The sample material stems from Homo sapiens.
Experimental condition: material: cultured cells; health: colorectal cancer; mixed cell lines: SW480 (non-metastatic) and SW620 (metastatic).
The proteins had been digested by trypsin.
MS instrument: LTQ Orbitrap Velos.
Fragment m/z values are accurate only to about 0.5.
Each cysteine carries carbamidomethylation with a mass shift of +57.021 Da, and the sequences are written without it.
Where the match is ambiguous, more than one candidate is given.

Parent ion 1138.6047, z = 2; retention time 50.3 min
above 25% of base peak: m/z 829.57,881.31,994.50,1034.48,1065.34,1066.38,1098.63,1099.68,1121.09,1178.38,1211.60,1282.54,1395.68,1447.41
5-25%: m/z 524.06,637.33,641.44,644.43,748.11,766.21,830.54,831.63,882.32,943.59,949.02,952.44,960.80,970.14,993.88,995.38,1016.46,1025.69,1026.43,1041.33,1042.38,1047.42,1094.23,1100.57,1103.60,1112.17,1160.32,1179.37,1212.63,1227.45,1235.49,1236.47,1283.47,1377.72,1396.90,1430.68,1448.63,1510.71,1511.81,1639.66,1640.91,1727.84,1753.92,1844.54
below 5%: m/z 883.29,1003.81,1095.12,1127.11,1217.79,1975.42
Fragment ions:
644.43,y6
829.57,y8 +GK
1041.33,y10 +PD
1098.63,y11 +G
1211.60,y12 +L
1282.54,y13 +A
1395.68,y14 +L
1510.71,y15 +D
1639.66,y16 +E
970.14,y19(2+) +GEI
1034.48,y20(2+) +E
524.06,b5
637.33,b6 +I
766.21,b7 +E
881.31,b8 +D
994.50,b9 +L
1065.34,b10 +A
1178.38,b11 +L
1235.49,b12 +G
1447.41,b14 +PD
1377.72,y14-H2O
1025.69,y20-H2O(2+)
748.11,b7-H2O
1047.42,b10-H2O
1160.32,b11-H2O
1727.84,b17-H2O
830.54,y8 isotope
882.32,b8 isotope
995.38,b9 isotope
1042.38,y10 isotope
1066.38,b10 isotope
1099.68,y11 isotope
1179.37,b11 isotope
1212.63,y12 isotope
1236.47,b12 isotope
1283.47,y13 isotope
1511.81,y15 isotope
Suggested sequence: AHEGEIEDLALGPDGKLVTVGR
Confidence in the match: 0.99
Formula: C98H162N28O34
Calculated monoisotopic mass: 2275.1808 Da
Bond coverage: 12 of 21
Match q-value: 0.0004
Protein match: Guanine nucleotide-exchange factor SEC12 (PREB, Q9HCU5)
Measured neutral mass: 2275.195 Da
Stretches of unproven order: A1-H2, G4-E5, P13-D14, G15-K16, L17-R22